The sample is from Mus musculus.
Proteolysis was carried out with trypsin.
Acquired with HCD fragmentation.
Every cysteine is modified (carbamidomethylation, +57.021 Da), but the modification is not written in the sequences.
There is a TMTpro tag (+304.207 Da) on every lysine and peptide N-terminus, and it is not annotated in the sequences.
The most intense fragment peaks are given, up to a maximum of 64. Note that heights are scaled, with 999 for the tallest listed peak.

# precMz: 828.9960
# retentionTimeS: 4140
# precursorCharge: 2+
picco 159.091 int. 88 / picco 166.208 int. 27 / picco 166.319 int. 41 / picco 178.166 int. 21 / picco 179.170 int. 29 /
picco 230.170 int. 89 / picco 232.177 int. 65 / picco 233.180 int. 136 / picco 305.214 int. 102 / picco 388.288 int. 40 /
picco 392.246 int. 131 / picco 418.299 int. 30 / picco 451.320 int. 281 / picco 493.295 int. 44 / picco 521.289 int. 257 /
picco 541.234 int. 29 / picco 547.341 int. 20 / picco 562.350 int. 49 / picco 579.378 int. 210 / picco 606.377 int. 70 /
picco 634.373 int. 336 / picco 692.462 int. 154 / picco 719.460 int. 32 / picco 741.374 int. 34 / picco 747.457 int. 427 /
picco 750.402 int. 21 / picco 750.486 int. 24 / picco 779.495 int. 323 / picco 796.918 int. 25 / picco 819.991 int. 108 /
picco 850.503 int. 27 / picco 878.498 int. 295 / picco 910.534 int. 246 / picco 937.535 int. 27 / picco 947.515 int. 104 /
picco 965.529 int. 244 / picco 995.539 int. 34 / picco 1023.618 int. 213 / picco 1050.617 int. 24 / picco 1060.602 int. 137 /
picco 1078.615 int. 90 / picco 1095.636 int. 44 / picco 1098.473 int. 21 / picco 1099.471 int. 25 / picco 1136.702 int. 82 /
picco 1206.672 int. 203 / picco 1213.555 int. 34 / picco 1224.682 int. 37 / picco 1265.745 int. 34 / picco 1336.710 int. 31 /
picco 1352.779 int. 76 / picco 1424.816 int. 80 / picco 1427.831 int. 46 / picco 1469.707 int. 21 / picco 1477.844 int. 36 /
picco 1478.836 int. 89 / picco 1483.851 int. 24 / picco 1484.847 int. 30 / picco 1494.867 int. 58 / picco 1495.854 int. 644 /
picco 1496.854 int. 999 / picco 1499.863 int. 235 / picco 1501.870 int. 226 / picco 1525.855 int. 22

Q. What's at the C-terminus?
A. Lysine [K].

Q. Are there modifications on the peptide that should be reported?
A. No, nothing to report.

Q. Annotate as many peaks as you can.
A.
451.320 y1
579.378 y2
692.462 y3
779.495 y4
910.534 y5
1023.618 y6
1136.702 y7
1265.745 y8
392.246 b1
521.289 b2
634.373 b3
747.457 b4
878.498 b5
965.529 b6
1078.615 b7
1206.672 b8
562.350 y2-NH3
947.515 b6-H2O
1060.602 b7-H2O
493.295 a2
606.377 a3
719.460 a4
850.503 a5
937.535 a6
1050.617 a7
819.991 parent-H2O(2+)
305.214 tag ion

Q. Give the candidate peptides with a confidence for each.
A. SEILMSLQK
Probability: 99%
Other contenders: n/a

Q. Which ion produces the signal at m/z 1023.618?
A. For m/z 1023.618, the assignment is y6: the last 6 residues (LMSLQK), charge 1+.

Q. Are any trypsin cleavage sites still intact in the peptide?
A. No site was missed.